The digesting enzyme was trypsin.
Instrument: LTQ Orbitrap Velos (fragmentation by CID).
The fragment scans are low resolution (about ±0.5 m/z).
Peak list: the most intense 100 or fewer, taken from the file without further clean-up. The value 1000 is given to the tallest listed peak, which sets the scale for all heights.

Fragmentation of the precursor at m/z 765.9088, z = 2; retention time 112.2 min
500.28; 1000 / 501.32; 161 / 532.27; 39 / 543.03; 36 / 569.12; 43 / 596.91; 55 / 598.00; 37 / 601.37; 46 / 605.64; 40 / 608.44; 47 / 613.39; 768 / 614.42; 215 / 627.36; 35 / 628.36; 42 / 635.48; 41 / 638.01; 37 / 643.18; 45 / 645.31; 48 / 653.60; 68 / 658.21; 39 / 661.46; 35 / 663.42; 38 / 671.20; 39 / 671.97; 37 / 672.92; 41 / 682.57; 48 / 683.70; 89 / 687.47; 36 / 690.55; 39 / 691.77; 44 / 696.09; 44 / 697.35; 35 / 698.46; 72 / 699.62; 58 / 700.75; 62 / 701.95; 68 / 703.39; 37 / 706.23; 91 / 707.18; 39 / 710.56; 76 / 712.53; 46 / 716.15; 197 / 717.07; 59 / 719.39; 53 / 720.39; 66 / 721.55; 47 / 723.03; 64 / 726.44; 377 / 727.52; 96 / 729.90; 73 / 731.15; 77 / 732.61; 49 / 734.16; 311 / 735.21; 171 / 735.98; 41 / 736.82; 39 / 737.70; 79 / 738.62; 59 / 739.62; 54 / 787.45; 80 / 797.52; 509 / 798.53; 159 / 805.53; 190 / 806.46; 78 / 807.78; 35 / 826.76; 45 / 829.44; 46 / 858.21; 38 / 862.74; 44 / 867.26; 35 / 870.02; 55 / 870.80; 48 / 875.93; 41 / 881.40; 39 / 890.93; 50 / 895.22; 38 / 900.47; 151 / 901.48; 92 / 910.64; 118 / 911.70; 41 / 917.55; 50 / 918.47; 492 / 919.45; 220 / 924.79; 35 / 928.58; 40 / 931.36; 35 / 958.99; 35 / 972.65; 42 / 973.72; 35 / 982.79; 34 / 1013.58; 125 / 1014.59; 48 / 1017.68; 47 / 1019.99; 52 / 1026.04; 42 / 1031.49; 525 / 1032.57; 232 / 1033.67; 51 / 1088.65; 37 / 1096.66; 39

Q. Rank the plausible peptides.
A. ASFEDAIALLPEVR
Posterior probability: 99%

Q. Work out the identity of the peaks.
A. 500.28 y4, 613.39 y5, 726.44 y6, 797.52 y7, 910.64 y8, 1096.66 y10, 805.53 b8, 918.47 b9, 1031.49 b10, 532.27 b5-H2O, 900.47 b9-H2O, 1013.58 b10-H2O, 501.32 y4 isotope, 614.42 y5 isotope, 727.52 y6 isotope, 798.53 y7 isotope, 806.46 b8 isotope, 901.48 b9-H2O isotope, 911.70 y8 isotope, 919.45 b9 isotope, 1014.59 b10-H2O isotope, 1032.57 b10 isotope